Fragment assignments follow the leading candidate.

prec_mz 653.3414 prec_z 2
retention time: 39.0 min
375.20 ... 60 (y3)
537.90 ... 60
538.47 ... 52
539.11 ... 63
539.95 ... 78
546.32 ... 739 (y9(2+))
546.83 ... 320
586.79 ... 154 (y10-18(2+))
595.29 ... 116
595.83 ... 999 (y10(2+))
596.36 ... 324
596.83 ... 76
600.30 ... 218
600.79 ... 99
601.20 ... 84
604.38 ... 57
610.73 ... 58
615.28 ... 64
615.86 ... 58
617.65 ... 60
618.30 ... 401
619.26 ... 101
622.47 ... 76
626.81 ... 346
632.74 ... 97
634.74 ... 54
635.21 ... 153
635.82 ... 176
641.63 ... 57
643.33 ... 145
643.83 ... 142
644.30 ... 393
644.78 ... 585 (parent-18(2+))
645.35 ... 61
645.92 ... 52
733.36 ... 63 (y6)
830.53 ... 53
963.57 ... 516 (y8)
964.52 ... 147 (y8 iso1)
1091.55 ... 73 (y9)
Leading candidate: DVKTENMLLDK
ID confidence: confident, 99%
Modified residues: none | Formula: C55H96N14O20S | Share of listed intensity explained: 45% | Cleavages seen: 5 of 10 | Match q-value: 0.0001

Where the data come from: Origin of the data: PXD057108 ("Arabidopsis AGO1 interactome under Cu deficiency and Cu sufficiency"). Derived from Arabidopsis thaliana. Experimental condition: strain: Col-0; material: seedlings; time: 12 days growth; extract: Strep-Tactin affinity purification of TST-AGO1 complexes. Digestion: trypsin. Acquisition: CID on Orbitrap Fusion. MS2 resolution: low (0.5 m/z tolerance).